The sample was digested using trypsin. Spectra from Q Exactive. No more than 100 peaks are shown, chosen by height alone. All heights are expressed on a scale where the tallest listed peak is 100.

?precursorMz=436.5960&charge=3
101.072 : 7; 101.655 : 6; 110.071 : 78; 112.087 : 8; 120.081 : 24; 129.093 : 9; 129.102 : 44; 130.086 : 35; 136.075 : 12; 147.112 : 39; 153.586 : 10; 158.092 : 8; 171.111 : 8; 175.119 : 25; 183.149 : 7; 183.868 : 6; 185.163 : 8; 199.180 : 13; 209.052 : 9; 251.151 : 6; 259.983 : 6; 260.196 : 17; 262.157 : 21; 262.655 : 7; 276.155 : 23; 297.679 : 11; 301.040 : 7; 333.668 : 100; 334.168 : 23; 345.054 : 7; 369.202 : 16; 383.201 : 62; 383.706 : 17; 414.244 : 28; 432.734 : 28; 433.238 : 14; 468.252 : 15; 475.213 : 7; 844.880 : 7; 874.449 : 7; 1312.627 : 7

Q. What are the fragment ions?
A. y(1) at 147.112, y(2) at 260.196, b(4) at 414.244, b(5)^2+ at 276.155, b(6)^2+ at 333.668, b(7)^2+ at 383.201, b(8)^2+ at 432.734, b(9)^2+ at 468.252, y(1)-H2O at 129.102, y(1)-NH3 at 130.086, int(VA) at 171.111, immonium H at 110.071, immonium R-NH3 at 112.087, b(6)^2+ isotope at 334.168, b(7)^2+ isotope at 383.706, b(8)^2+ isotope at 433.238

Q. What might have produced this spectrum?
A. {"RLSGHDVVAILK": "99%"}

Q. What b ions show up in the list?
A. b4, b5, b6, b7, b8 and b9.

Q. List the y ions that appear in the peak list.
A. y1 and y2.

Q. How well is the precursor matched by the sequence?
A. The error is -4.5 ppm, given a calculated m/z of 436.5980.